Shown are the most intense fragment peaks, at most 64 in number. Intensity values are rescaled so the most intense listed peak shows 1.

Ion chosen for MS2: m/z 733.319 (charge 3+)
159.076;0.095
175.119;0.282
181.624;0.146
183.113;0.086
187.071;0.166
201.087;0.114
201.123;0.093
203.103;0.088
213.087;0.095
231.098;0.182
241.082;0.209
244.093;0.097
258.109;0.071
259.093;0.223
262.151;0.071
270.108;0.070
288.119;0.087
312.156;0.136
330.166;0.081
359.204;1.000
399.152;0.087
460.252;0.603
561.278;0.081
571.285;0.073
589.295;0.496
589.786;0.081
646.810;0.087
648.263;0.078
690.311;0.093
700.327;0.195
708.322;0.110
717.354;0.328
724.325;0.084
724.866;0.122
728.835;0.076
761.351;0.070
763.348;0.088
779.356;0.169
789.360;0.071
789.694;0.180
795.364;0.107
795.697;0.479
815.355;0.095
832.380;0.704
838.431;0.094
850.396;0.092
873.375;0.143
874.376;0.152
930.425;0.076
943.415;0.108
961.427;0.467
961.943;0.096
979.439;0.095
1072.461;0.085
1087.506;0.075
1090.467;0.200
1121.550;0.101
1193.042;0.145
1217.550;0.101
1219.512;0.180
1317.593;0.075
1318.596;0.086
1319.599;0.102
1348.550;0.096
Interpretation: LSEYSQAAEEEEDQETPSR (99%)
Mods: none; Formula: C89H136N24O41; Theoretical neutral mass: 2196.9295 Da; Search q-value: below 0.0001; Measured neutral mass: 2196.935 Da; Order taken from the database: L1-S2, Y4-Q6
Fragment matches: 359.204 -> y3, 832.380 -> y7, 460.252 -> y4, 589.295 -> y5, 961.427 -> y8, 717.354 -> y6, 175.119 -> y1, 259.093 -> EE internal, 241.082 -> EE-H2O internal, 1090.467 -> y9, 700.327 -> y6-NH3, 231.098 -> ET internal, 1219.512 -> y10, 779.356 -> b7, 312.156 -> b3-H2O, 201.087 -> AE internal, 708.322 -> b6, 943.415 -> y8-H2O, 244.093 -> DQ internal, 1348.550 -> y11, 213.087 -> ET-H2O internal, 979.439 -> b9, 815.355 -> y7-NH3, 201.123 -> b2, 690.311 -> b6-H2O, 850.396 -> b8, 203.103 -> ET-CO internal, 183.113 -> b2-H2O, 1072.461 -> y9-H2O, 330.166 -> b3, 571.285 -> y5-H2O, 258.109 -> QE internal, 262.151 -> y2, 761.351 -> b7-H2O
Likely also present: GETEQPGGGGHGPSPQHTETLGFYESDR, charge 4, m/z 732.58; its peaks: 187.071 -> b2, 288.119 -> b3, 873.375 -> y7, 1087.506 -> y9, 1317.593 -> y11

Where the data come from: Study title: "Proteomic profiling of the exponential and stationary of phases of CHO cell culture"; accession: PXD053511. Origin (species): Cricetulus griseus. Sample details: strain: CHO-K1GS (non-antibody producing); material: cell pellet; medium: CD FortiCHO with 4 mM L-glutamine; treatment: cycloheximide before harvest; dose: 100 µg/ml for 5 min; time: 96 h (exponential phase). Digested with trypsin. Fragmentation by HCD; spectra measured on Orbitrap Eclipse.